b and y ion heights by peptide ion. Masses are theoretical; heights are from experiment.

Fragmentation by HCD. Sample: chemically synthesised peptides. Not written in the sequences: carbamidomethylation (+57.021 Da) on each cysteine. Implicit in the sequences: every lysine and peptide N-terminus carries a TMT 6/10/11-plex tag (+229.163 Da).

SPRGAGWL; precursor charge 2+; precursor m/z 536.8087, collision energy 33
132.102=305 (y1)
314.192=169 (b4^2)
317.202=475 (b1)
318.181=254 (y2)
349.711=169 (b5^2)
375.203=68 (y3)
378.222=322 (b6^2)
471.261=1000 (b7^2)
503.261=51 (y5)
570.356=119 (b3)
698.415=34 (b5)
755.436=85 (b6)
756.415=475 (y7)
941.515=51 (b7)

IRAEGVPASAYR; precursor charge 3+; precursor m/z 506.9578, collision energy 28
175.119=450 (y1)
250.181=110 (b2^2)
285.700=40 (b3^2)
332.674=1000 (y6^2)
338.182=20 (y2)
350.221=400 (b4^2)
378.732=140 (b5^2)
409.219=30 (y3)
428.266=560 (b6^2)
476.793=80 (b7^2)
496.251=130 (y4)
512.311=120 (b8^2)
555.827=240 (b9^2)
567.289=110 (y5)
591.346=450 (b10^2)
664.341=450 (y6)
672.877=190 (b11^2)
756.457=20 (b5)
820.431=100 (y8)
855.525=100 (b6)
1181.684=10 (b10)

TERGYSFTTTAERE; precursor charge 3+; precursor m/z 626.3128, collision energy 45
148.060=431 (y1)
304.162=824 (y2)
308.684=392 (b3^2)
331.218=431 (b1)
433.204=177 (y3)
460.260=608 (b2)
462.243=451 (b6^2)
504.241=647 (y4)
535.777=490 (b7^2)
586.301=392 (b8^2)
605.289=647 (y5)
636.825=490 (b9^2)
687.349=667 (b10^2)
706.337=1000 (y6)
787.388=274 (b12^2)
807.384=726 (y7)
954.453=333 (y8)
1041.485=353 (y9)
1261.570=216 (y11)

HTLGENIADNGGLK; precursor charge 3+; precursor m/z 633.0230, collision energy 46
184.118=60 (b1^2)
234.642=180 (b2^2)
291.184=80 (b3^2)
319.695=250 (b4^2)
367.229=860 (b1)
376.276=1000 (y1)
384.216=290 (b5^2)
441.238=220 (b6^2)
468.277=950 (b2)
489.360=230 (y2)
497.780=20 (b7^2)
546.381=230 (y3)
581.361=450 (b3)
603.403=320 (y4)
638.382=450 (b4)
717.446=140 (y5)
767.425=490 (b5)
832.473=100 (y6)
881.468=520 (b6)
903.510=60 (y7)
994.552=10 (b7)

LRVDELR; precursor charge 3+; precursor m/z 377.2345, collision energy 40
175.119=990 (y1)
250.181=290 (b2^2)
288.203=510 (y2)
299.716=20 (b3^2)
343.254=350 (b1)
357.229=1000 (b4^2)
394.225=50 (y6^2)
417.246=460 (y3)
421.750=100 (b5^2)
499.355=10 (b2)
532.273=350 (y4)
598.424=10 (b3)
631.341=240 (y5)
713.451=20 (b4)

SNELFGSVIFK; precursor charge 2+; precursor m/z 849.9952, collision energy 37
317.202=250 (b1)
376.276=630 (y1)
431.245=240 (b2)
523.344=750 (y2)
560.288=1000 (b3)
636.428=450 (y3)
673.372=690 (b4)
735.497=160 (y4)
820.440=370 (b5)
822.529=140 (y5)
877.462=210 (b6)
879.550=410 (y6)
964.494=460 (b7)
1026.619=310 (y7)
1063.562=310 (b8)
1139.703=130 (y8)
1176.646=260 (b9)
1268.745=40 (y9)
1323.715=70 (b10)
1382.788=40 (y10)